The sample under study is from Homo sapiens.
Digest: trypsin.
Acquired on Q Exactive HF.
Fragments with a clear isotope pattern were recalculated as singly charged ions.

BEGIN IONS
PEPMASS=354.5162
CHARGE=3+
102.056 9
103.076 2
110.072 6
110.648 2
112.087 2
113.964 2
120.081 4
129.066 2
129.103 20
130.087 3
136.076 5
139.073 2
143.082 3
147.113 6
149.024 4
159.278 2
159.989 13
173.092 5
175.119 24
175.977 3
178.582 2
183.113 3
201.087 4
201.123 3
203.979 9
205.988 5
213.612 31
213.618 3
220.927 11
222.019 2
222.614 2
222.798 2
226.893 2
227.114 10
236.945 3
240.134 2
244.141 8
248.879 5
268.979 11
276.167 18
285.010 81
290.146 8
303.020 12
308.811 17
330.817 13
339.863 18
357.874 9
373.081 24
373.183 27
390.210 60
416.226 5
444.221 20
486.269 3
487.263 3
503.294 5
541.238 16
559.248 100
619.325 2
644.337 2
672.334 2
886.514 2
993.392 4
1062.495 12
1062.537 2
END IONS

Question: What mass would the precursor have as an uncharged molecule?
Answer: Computed: 1060.527 Da. Method: (m/z − 1.00728) × 3.

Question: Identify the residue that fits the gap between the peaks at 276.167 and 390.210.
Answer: It works out to 114.043, which fits asparagine (N) (residue mass 114.043).

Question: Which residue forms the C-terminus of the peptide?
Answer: R, arginine.

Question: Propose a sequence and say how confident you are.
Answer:
- SRAEDLNTR [0.99]

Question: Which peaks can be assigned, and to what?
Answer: 559.25 b(5), 390.21 y(3), 213.61 b(4)-H2O²⁺, 373.18 y(3)-NH3, 175.12 y(1), 444.22 b(4), 276.17 y(2), 541.24 b(5)-H2O, 227.11 b(2)-NH3, 102.06 E immonium, 244.14 b(2), 173.09 internal AE-CO, 416.23 a(4), 503.29 y(4), 201.09 internal AE, 486.27 y(4)-NH3, 112.09 R-NH3 immonium, 672.33 b(6), 222.61 b(4)²⁺, 644.34 a(6)